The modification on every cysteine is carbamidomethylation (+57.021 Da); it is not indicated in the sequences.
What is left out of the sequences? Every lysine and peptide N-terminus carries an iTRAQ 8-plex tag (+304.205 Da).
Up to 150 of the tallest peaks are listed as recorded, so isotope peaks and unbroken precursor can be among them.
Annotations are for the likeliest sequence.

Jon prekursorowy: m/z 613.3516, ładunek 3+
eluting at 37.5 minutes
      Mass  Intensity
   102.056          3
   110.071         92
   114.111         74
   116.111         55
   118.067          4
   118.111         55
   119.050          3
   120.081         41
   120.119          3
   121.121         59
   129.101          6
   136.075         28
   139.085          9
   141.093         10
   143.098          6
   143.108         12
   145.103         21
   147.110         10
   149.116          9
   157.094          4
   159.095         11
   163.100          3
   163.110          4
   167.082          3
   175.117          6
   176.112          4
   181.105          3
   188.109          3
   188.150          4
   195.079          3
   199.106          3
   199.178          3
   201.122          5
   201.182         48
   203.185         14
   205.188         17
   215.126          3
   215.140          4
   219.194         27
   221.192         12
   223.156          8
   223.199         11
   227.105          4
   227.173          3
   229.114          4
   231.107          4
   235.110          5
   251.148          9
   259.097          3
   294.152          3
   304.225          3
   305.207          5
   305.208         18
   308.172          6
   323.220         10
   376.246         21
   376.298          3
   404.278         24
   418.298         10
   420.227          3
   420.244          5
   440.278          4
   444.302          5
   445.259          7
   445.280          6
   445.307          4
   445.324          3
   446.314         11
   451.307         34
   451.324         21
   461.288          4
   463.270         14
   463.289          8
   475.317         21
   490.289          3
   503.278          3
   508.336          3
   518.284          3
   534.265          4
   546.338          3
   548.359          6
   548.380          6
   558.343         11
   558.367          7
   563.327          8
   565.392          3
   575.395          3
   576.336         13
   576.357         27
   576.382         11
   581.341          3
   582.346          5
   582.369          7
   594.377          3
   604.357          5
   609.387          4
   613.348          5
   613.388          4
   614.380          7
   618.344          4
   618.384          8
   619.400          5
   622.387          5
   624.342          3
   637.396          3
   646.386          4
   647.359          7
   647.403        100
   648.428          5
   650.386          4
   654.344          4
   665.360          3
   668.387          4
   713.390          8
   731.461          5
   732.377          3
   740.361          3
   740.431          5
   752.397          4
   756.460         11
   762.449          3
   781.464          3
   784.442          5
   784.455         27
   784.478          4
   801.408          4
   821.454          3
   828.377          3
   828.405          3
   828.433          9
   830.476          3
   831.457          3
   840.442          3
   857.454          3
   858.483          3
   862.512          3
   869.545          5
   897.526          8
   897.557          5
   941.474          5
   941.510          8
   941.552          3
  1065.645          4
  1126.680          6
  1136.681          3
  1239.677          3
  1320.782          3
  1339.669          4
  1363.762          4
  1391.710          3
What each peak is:
| m/z | ion |
|---|---|
| 451.32 | y1 |
| 582.37 | y2 |
| 713.39 | y3 |
| 828.43 | y4 |
| 941.51 | y5 |
| 376.25 | b1 |
| 463.29 | b2 |
| 576.36 | b3 |
| 647.40 | b4 |
| 784.46 | b5 |
| 897.56 | b6 |
| 563.33 | b8(2+) |
| 445.28 | b2-H2O |
| 440.28 | b6-H2O(2+) |
| 548.38 | a3 |
| 869.55 | a6 |
| 110.07 | Imm-H |
| 114.11 | tag reporter |
| 116.11 | tag reporter |
| 118.11 | tag reporter |
| 120.12 | tag reporter |
| 121.12 | tag reporter |
Possible identities:
1. ASLAHLLDMMK, probability 99%
PTMs: only the fixed ones; Precursor mass error: -4.6 ppm; Matched intensity: 41%; Bond coverage: 10 of 10; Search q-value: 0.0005; From protein: Inositol 1,4,5-trisphosphate receptor (ITPR3, A0ABI7YNJ1); Position in protein: 1337-1347; Species: Felis catus

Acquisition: Biological source: Felis catus. Proteolysis: trypsin. Acquired on TripleTOF 5600.